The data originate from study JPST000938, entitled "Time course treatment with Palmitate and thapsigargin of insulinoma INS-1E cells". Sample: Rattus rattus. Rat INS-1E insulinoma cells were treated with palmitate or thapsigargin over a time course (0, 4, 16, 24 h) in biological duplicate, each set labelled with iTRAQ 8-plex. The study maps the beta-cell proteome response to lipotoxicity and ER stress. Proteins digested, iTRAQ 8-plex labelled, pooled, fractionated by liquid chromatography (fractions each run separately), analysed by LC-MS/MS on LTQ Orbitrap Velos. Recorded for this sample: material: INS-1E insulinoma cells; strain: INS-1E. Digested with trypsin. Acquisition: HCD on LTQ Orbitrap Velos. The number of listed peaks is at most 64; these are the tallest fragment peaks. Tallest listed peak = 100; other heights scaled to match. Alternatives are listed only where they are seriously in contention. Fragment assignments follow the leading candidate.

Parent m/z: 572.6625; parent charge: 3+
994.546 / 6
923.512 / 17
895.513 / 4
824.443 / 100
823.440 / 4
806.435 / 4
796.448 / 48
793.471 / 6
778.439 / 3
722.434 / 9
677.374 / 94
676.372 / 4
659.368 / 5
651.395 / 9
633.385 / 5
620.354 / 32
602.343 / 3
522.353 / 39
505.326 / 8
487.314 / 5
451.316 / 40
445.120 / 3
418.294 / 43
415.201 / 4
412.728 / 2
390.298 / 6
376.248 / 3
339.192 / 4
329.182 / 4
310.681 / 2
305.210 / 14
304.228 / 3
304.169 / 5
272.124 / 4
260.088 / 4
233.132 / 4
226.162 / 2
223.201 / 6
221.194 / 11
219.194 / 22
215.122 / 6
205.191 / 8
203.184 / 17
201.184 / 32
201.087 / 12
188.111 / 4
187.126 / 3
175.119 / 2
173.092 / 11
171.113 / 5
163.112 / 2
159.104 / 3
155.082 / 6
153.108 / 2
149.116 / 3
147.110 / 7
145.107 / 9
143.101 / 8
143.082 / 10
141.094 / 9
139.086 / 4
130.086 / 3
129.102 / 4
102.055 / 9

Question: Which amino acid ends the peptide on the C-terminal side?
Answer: Lysine, i.e. K.

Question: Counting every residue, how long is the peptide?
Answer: Number of residues: 11.

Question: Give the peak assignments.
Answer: 102.055 imm E, 143.082 internal AA, 171.113 internal VA, 173.092 internal AE-CO, 201.087 internal AE, 226.162 y1(2+), 260.088 internal SDG, 272.124 internal AAE, 304.169 internal GFV, 305.210 whole tag, 390.298 a1, 418.294 b1, 451.316 y1, 487.314 b2-H2O, 505.326 b2, 522.353 y2, 602.343 b3-H2O, 620.354 b3, 633.385 y3-H2O, 651.395 y3, 659.368 b4-H2O, 677.374 b4, 722.434 y4, 793.471 y5, 796.448 a5, 806.435 b5-H2O, 824.443 b5, 895.513 a6, 923.512 b6, 994.546 b7

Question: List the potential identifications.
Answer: (+304.21)-LSDGFVAAEAK(+304.21) (99%)

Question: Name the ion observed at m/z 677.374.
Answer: For m/z 677.374, the assignment is b4: the first 4 residues (LSDG), charge 1+.

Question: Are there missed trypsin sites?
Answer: Zero missed sites.

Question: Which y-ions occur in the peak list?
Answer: y1, y2, y3, y4 and y5.